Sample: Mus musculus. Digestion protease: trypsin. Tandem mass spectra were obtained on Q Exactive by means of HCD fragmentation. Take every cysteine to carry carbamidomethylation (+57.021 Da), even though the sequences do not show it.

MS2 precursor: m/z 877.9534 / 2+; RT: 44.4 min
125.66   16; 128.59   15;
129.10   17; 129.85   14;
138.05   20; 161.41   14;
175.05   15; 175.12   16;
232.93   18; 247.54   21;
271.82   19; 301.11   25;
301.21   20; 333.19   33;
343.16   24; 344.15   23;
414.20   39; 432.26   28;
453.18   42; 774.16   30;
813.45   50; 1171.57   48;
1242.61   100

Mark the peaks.
175.12 y1; 333.19 y3; 432.26 y4; 813.45 y8; 1171.57 y11; 1242.61 y12; 343.16 b3; 414.20 b4; 301.11 internal NDA

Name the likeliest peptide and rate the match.
INDAVANEDGPQVVTGR (good, 90%)

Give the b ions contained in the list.
b3 and b4.

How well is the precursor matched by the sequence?
Compared with the calculated m/z (877.9370), the error amounts to +18.7 ppm.